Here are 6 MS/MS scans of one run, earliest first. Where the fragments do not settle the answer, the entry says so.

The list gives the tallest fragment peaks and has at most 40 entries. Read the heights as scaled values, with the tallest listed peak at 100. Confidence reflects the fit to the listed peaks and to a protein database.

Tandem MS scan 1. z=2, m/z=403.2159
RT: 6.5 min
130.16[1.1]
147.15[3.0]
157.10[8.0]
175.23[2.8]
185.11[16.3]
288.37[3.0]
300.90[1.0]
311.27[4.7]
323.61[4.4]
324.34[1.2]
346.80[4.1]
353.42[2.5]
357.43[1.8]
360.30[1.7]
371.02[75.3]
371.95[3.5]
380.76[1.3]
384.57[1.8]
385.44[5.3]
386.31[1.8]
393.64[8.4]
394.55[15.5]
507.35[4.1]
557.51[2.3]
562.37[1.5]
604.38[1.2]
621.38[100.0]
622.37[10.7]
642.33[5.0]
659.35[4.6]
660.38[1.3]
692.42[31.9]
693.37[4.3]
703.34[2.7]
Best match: IANM[+15.9949]NVK
Match probability: 99%
Theoretical neutral mass: 804.4164 Da | Error: +1.1 ppm | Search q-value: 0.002 | Residues whose order the peaks leave open: N5-V6
What each peak is: 621.38 = y5 | 692.42 = y6 | 185.11 = b2 | 394.55 = p-H2O++ | 622.37 = y5 iso1 | 157.10 = a2 | 642.33 = b6-NH3 | 311.27 = y5++ | 659.35 = b6 | 693.37 = y6 iso1 | 507.35 = y4 | 346.80 = y6++ | 147.15 = y1 | 360.30 = y3 | 660.38 = b6 iso1

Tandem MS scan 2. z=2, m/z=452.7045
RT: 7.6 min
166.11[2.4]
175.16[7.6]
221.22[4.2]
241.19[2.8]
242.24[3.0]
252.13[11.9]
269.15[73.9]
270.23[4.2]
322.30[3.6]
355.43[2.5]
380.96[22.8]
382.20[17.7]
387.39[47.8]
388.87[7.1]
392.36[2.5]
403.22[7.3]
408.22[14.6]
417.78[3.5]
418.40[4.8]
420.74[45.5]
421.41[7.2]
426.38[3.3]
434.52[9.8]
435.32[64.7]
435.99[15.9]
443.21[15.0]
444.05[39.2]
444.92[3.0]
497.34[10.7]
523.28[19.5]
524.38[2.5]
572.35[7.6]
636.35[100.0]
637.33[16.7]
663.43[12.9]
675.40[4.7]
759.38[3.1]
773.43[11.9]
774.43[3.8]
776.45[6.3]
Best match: MHLDM[+15.9949]NK
Match probability: 99%
Theoretical neutral mass: 903.3943 Da | Error: +0.2 ppm | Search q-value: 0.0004 | Residues whose order the peaks leave open: M5-K7
What each peak is: 636.35 = y5 | 269.15 = b2 | 387.39 = y6++ | 444.05 = p-H2O++ | 523.28 = y4 | 382.20 = b3 | 637.33 = y5 iso1 | 408.22 = y3 | 773.43 = y6 | 252.13 = b2-NH3 | 497.34 = b4 | 774.43 = y6 iso1 | 241.19 = a2 | 524.38 = y4 iso1

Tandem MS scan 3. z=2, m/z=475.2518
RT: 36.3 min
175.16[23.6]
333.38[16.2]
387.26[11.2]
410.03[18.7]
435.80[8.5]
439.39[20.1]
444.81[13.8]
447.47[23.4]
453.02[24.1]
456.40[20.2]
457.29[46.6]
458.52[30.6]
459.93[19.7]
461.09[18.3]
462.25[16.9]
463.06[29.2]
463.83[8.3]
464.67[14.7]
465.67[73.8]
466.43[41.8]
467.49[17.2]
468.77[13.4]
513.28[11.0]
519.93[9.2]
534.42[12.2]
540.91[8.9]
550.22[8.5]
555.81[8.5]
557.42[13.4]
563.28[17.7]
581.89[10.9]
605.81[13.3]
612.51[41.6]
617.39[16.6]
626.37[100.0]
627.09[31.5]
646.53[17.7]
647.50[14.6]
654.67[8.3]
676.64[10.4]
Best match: AAMIVMGTR
Match probability: 85%
Could also be: something else (15%)
Theoretical neutral mass: 948.4885 Da | Error: +0.6 ppm | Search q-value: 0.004 | Residues whose order the peaks leave open: A1-I4, V5-M6, G7-T8
What each peak is: 175.16 = y1 | 563.28 = y5 | 617.39 = b6 | 333.38 = y3 | 387.26 = b4

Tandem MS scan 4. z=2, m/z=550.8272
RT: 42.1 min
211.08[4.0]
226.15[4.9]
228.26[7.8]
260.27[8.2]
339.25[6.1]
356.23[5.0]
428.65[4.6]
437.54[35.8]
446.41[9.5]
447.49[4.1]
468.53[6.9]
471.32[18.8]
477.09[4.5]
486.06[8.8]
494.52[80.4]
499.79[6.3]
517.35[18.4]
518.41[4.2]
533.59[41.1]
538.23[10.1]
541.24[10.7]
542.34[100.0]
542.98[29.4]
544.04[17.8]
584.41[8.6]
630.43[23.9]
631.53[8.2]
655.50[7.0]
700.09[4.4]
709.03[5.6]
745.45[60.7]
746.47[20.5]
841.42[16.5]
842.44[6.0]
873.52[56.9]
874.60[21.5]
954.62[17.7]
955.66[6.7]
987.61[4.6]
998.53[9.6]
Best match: INKDIAWLK
Match probability: 99%
Theoretical neutral mass: 1099.6390 Da | Error: +0.8 ppm | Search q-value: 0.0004 | Residues whose order the peaks leave open: none
What each peak is: 494.52 = y8++ | 745.45 = y6 | 873.52 = y7 | 437.54 = y7++ | 630.43 = y5 | 874.60 = y7 iso1 | 746.47 = y6 iso1 | 471.32 = b4 | 517.35 = y4 | 954.62 = b8 | 841.42 = b7 | 446.41 = y3 | 584.41 = b5 | 631.53 = y5 iso1 | 260.27 = y2 | 228.26 = b2 | 655.50 = b6 | 955.66 = b8 iso1 | 339.25 = b3-NH3 | 842.44 = b7 iso1 | 356.23 = b3 | 987.61 = y8 | 518.41 = y4 iso1 | 211.08 = b2-NH3

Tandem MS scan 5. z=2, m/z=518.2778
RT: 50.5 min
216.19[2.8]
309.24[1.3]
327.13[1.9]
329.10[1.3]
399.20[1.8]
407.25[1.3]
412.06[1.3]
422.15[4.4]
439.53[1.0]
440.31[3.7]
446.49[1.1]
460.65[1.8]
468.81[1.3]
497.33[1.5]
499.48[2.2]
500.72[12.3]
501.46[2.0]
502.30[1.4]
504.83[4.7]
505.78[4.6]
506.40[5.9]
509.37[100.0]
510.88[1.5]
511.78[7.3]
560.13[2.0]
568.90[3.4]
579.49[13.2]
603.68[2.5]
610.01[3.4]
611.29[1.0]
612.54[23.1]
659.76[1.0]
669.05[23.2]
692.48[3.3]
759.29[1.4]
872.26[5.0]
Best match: unidentified

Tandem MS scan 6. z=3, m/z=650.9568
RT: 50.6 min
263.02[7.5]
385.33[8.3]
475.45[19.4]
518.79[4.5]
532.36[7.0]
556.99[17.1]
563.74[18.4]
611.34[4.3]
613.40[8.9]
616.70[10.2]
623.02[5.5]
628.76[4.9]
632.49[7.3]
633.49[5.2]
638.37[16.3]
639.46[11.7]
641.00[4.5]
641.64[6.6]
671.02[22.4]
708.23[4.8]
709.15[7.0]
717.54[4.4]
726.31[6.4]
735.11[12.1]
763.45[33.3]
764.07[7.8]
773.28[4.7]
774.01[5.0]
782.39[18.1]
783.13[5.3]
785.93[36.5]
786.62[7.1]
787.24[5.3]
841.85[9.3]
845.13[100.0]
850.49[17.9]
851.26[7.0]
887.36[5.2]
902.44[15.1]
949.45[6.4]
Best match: FDYGQDLYPSSDKEMR
Match probability: 99%
Theoretical neutral mass: 1949.8465 Da | Error: +1.0 ppm | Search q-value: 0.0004 | Residues whose order the peaks leave open: P9-R16
What each peak is: 845.13 = y14++ | 763.45 = y13++ | 671.02 = y11++ | 475.45 = y8++ | 563.74 = y14+++ | 556.99 = y9++ | 902.44 = y15++ | 735.11 = y12++ | 613.40 = y10++ | 263.02 = b2 | 709.15 = b6-NH3 | 949.45 = y8 | 726.31 = b6 | 708.23 = b6-H2O | 611.34 = b5

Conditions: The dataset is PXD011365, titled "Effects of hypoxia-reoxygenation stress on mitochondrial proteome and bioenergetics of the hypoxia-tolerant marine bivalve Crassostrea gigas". Source species: Magallana gigas. Recorded for this sample: material: gill mitochondria. The digestion used trypsin. MS2 fragmentation method: CID. Low-resolution MS/MS; allow 0.5 m/z on fragment masses.